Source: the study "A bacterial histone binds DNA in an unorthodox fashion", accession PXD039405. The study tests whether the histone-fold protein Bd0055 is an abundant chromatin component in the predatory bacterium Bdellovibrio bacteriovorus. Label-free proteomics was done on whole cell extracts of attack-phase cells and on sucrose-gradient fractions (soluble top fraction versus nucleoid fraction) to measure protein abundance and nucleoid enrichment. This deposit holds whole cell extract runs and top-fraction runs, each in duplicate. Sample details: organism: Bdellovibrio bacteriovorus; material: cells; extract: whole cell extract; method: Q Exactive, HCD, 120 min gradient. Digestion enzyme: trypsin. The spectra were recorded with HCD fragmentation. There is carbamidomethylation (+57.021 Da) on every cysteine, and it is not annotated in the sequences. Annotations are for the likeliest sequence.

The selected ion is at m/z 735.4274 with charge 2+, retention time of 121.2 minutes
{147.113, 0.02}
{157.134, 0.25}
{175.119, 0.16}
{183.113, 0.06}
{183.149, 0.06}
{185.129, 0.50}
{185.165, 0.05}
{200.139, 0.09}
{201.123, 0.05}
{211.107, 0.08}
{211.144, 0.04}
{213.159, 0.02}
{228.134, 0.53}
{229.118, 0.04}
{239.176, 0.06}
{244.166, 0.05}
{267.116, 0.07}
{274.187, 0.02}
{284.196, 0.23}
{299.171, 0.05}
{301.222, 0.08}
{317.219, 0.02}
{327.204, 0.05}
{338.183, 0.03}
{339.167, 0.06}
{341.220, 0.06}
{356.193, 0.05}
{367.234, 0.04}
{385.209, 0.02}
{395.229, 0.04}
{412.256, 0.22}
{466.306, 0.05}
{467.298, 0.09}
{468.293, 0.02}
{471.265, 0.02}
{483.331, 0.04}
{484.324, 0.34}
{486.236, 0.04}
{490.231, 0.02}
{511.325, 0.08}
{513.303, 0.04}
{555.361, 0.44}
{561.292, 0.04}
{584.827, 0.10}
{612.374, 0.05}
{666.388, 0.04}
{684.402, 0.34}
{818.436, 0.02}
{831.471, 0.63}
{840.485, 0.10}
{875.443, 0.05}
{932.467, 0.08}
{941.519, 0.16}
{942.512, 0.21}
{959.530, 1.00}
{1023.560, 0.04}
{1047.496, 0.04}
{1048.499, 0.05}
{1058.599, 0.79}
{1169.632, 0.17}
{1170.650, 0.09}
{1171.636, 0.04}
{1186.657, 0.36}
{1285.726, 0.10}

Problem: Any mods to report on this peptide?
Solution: None.

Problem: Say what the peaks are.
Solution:
y1 +R	175.119
y2 +V	274.187
y4 +PL	484.324
y5 +A	555.361
y6 +E	684.402
y7 +F	831.471
y8 +Q	959.530
y9 +V	1058.599
y10 +Q	1186.657
y11 +V	1285.726
b2 +AL	185.129
b3 +V	284.196
b4 +Q	412.256
b5 +V	511.325
y4-17	467.298
y6-18	666.388
y8-18	941.519
y8-17	942.512
y8-18(2+)	471.265
y10-17	1169.632
y10-18(2+)	584.827
b4-17	395.229
a2	157.134
a5	483.331
int PL-28	183.149
int LV-28	185.165
int VQ-28	200.139
int PL	211.144
int LV	213.159
int VQ	228.134
int VQV	327.204
int LVQ	341.220
int QVQ	356.193

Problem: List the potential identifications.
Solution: ALVQVQFEAPLVR (prob. 99%)

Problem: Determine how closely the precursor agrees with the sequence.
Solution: The m/z calculates to 735.4274, so the error is 0.0 ppm.

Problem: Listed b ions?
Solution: b2, b3, b4 and b5.

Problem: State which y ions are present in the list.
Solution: y1, y2, y4, y5, y6, y7, y8, y9, y10 and y11.

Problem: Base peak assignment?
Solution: What appears at m/z 959.530 is y8, namely the last 8 residues (QFEAPLVR), charge 1+.